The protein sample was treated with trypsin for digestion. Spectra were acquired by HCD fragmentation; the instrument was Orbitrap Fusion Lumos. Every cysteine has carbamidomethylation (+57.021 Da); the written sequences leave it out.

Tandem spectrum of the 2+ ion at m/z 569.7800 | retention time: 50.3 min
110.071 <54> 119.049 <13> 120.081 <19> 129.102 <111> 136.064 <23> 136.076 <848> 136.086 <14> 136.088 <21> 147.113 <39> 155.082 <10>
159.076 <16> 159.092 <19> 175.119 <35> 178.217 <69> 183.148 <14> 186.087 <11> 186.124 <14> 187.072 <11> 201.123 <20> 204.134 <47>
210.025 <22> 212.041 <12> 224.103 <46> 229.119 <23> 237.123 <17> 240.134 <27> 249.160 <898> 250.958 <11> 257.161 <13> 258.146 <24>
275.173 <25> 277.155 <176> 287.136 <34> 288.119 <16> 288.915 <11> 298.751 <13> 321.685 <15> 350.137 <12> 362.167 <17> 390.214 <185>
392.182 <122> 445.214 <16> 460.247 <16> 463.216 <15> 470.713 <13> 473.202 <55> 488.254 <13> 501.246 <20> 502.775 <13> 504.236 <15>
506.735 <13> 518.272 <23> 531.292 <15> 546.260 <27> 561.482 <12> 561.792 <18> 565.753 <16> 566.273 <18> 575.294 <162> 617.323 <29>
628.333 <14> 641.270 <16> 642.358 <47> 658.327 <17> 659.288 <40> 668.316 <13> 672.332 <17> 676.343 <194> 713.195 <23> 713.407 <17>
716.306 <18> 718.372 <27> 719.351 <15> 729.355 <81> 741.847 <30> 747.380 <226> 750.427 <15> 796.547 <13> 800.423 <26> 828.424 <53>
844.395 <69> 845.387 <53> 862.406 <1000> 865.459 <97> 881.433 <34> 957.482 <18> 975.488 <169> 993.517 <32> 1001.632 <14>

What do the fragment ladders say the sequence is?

Precursor at m/z 569.7800 and 2+, hence neutral mass 1137.545 Da.

Beginning at water plus a proton (19.018), read the y ions from the C-terminus:
y1 147.113: +128.095 = K
y2 204.134: +57.021 = G
y3 390.214: +186.080 = W
y4 518.272: +128.058 = Q
y5 575.294: +57.022 = G
y6 676.343: +101.049 = T
y7 747.380: +71.037 = A
y8 862.406: +115.026 = D
y9 975.488: +113.082 = L/I
MH+ minus the last y ion: 163.06 = Y

The b series is read from the N-terminus and starts from a proton (1.007):
b2 277.155: +276.148 = possibly L/I + Y
b3 392.182: +115.027 = D
b4 463.216: +71.034 = A

It matches YLDATGQWGK, which is 1137.545 Da by calculation. The steps do not tell L from I, so the letters chosen there are not shown by the ladders.

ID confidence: 0.99
Annotated peaks: y8 (862.406); a2 (249.160); imm Y (136.076); y7 (747.380); y6 (676.343); y3 (390.214); b2 (277.155); y9 (975.488); y5 (575.294); b3 (392.182); y1-H2O (129.102); y8-H2O (844.395); y8-NH3 (845.387); y2 (204.134); y1 (147.113); int TGQ (287.136); b5-H2O (546.260); int LD (229.119); y4 (518.272); int LD-CO (201.123); y4-NH3 (501.246); imm W (159.092); y9-H2O (957.482); y6-H2O (658.327); int DAT (288.119); int TG (159.076); b4 (463.216); y2-H2O (186.124); int GQ (186.087); int DA (187.072)